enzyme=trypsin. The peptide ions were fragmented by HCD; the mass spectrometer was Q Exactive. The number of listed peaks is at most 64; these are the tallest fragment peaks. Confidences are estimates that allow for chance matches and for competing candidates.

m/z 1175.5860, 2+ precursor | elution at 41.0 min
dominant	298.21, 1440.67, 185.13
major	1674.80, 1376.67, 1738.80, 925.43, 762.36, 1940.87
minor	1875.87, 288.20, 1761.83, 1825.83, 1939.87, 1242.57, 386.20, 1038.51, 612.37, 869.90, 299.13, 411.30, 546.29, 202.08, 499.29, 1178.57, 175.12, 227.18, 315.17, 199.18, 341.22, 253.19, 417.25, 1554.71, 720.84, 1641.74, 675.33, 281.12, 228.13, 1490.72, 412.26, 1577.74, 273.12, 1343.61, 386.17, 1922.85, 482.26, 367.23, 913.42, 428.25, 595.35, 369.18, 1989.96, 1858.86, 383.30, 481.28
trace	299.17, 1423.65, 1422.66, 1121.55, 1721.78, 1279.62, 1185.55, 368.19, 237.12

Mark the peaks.
175.12: y1
185.13: b2
199.18: internal II-CO
202.08: internal NS
227.18: internal II
228.13: internal IN
281.12: internal NSP-H2O
288.20: y2
298.21: b3
299.13: internal NSP
315.17: internal INS
341.22: internal IIN
383.30: a4
386.17: internal NSPS
411.30: b4
417.25: y3
428.25: internal IINS
546.29: y4
595.35: b6-NH3
612.37: b6
675.33: y5
720.84: y12 2+
762.36: y6
869.90: y15 2+
913.42: y16 2+
925.43: y7
1038.51: y8
1121.55: y9-CH4SO
1178.57: y10-CH4SO
1185.55: y9
1242.57: y10
1279.62: y11-CH4SO
1343.61: y11
1376.67: y12-CH4SO
1422.66: y12-H2O
1423.65: y12-NH3
1440.67: y12
1490.72: y13-CH4SO
1554.71: y13
1577.74: y14-CH4SO
1641.74: y14
1674.80: y15-CH4SO
1721.78: y15-NH3
1738.80: y15
1761.83: y16-CH4SO
1825.83: y16
1875.87: y17-CH4SO
1922.85: y17-NH3
1939.87: y17
1940.87: y17 isotope

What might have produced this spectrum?
AIIINSPSNPTGM(ox)IYSEEELR, confident

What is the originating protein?
Aminotransferase (Cthe_0755, A3DDG1, Acetivibrio thermocellus), residues 166 to 186.